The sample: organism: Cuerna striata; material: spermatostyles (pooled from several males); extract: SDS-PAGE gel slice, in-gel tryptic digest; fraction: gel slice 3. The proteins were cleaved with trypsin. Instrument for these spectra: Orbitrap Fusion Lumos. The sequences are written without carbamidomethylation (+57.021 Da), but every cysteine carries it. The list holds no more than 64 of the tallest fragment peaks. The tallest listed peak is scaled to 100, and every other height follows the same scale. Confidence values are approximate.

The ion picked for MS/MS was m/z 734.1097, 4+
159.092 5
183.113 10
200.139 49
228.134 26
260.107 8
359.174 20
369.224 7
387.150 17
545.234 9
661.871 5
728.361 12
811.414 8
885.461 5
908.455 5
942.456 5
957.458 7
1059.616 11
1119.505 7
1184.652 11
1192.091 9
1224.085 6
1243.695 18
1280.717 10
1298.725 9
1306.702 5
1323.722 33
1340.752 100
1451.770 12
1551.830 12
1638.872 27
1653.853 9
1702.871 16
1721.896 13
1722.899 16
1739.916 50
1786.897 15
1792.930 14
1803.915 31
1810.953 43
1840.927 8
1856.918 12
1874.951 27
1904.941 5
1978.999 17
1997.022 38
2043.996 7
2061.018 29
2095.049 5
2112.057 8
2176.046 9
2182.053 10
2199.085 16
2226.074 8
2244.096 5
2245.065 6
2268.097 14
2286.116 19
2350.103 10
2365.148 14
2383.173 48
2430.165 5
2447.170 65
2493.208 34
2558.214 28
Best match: NLMQPSSDWATSM(ox)QPPSPPRPSRPPR (confidence 99%)
Elemental formula: C125H197N39O39S2
Precursor error: +0.8 ppm
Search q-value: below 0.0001
Precursor neutral mass: 2932.410 Da
Stretches of unproven order: N1-L2, S12-Q14, P16-S17, P18-R23, P24-R26
Peaks accounted for:
ion	m/z
imm. W	159.092
a2	200.139
b2	228.134
int(MQ)	260.107
b3	359.174
y3	369.224
int(PSSD)	387.150
y12-H2O²⁺	661.871
y9	1059.616
y22-CH4SO²⁺	1192.091
y22²⁺	1224.085
y11	1243.695
y12-NH3	1323.722
y12	1340.752
y13-NH3	1451.770
y15-CH4SO	1638.872
y15	1702.871
y16-CH4SO	1739.916
y16-NH3	1786.897
y16	1803.915
y17-CH4SO	1810.953
y17-H2O	1856.918
y17	1874.951
y18-CH4SO	1997.022
y18-NH3	2043.996
y18	2061.018
y19-CH4SO	2112.057
y19	2176.046
y20-CH4SO	2199.085
y20-H2O	2245.065
y21-CH4SO	2286.116
y21	2350.103
y22-CH4SO	2383.173
y22-NH3	2430.165
y22	2447.170
y23-NH3	2558.214